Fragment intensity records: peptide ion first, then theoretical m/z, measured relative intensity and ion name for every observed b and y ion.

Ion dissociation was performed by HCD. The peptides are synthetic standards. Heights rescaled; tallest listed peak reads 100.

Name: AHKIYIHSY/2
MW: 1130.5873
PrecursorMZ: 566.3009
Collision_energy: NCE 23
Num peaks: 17
182.081 20 y1+
209.103 95 b2+
269.113 29 y2+
337.198 23 b3+
406.172 23 y3+
432.248 69 b7++
450.282 17 b4+
462.253 7 y7++
475.764 52 b8++
519.256 9 y4+
530.782 25 y8++
613.346 12 b5+
682.320 14 y5+
726.430 13 b6+
795.404 38 y6+
863.489 16 b7+
923.499 100 y7+

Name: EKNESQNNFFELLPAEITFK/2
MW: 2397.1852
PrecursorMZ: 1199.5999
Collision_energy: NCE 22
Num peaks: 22
294.181 6 y2+
395.229 17 y3+
501.230 7 b4+
508.313 17 y4+
637.356 6 y5+
805.445 100 y7+
918.529 28 y8+
944.407 7 b8+
1002.489 4 b17++
1031.614 11 y9+
1071.031 7 y18++
1091.475 6 b9+
1126.547 6 b19++
1135.079 7 y19++
1160.656 17 y10+
1238.544 7 b10+
1307.725 17 y11+
1367.586 11 b11+
1480.670 13 b12+
1593.754 48 b13+
1682.879 7 y14+
1897.969 4 y16+

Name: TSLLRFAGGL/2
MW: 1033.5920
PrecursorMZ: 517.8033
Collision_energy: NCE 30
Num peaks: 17
132.102 37 y1+
189.087 49 b2+
189.123 36 y2+
246.145 21 y3+
302.171 13 b3+
317.182 5 y4+
423.763 18 y8++
452.256 4 b9++
464.250 6 y5+
571.356 11 b5+
620.352 47 y6+
718.425 9 b6+
733.436 91 y7+
789.462 30 b7+
846.520 100 y8+
903.505 32 b9+
933.552 27 y9+

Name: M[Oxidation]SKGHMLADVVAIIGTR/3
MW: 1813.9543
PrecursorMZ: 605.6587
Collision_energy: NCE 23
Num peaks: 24
175.119 4 y1+
276.167 4 y2+
333.188 25 y3+
344.649 10 b6++
365.235 1 y7++
401.191 19 b7++
436.710 22 b8++
446.272 28 y4+
494.223 56 b9++
543.757 100 b10++
557.250 5 b5+
559.356 34 y5+
593.291 64 b11++
628.810 57 b12++
630.393 70 y6+
685.352 29 b13++
688.291 5 b6+
729.462 55 y7+
741.894 15 b14++
828.530 11 y8+
943.557 15 y9+
987.439 4 b9+
1014.594 15 y10+
1086.507 5 b10+